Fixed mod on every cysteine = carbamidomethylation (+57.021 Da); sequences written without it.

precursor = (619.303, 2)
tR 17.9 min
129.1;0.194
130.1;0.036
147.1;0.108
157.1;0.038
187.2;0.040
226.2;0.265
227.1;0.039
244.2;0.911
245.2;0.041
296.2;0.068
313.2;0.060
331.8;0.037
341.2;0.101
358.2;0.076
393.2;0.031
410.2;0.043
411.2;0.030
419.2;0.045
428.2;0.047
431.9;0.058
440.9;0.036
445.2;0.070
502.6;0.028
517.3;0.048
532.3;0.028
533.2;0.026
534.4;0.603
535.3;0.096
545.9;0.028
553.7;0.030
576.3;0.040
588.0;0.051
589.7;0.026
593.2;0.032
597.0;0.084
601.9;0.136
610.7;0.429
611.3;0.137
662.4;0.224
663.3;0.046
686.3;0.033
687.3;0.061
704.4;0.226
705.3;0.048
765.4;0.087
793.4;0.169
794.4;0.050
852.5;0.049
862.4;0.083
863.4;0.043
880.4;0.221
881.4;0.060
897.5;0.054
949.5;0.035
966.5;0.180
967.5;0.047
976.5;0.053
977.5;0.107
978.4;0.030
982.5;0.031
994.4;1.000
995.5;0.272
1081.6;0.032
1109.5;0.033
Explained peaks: y1 +K at 147.1; y2 +P at 244.2; y3 +N at 358.2; y4 +S at 445.2; y5 +M at 576.3; y6 +Q at 704.4; y7^2+ +D at 410.2; y8 +Y at 982.5; y9 +V at 1081.6; b3 +RVY at 419.2; b4 +D at 534.4; b5 +Q at 662.4; b6 +M at 793.4; b7 +S at 880.4; b8 +N at 994.4; y2-H2O at 226.2; y3-NH3 at 341.2; y4-NH3 at 428.2; y6-H2O at 686.3; y6-NH3 at 687.3; b4-NH3 at 517.3; b7-H2O at 862.4; b8-H2O at 976.5; b8-NH3 at 977.5; a6 at 765.4; a7 at 852.5; a8 at 966.5; a1 or y1-H2O at 129.1; parent-H2O^2+ at 610.7; b4 M+1 at 535.3; b5 M+1 at 663.3; y6 M+1 at 705.3; b6 M+1 at 794.4; b7 M+1 at 881.4; b8-NH3 M+1 at 978.4; b8 M+1 at 995.5
Suggested sequence: RVYDQMSNPK
Conf.: near certain
Calculated monoisotopic mass: 1236.5921 Da; Backbone bonds with an ion: 9 of 9; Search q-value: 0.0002; From protein: NADH-quinone oxidoreductase subunit B (nuoB, A0A147JA27); Position in protein: 94-103; Measured neutral mass: 1236.591 Da

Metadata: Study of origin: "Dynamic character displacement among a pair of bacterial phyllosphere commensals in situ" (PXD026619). Species listed for the study: Rhizobium sp. Leaf68 and Sphingomonas sp. Leaf257. Proteolysis was carried out with trypsin. Instrument: Orbitrap Fusion, HCD. Fragment m/z values are accurate only to about 0.5.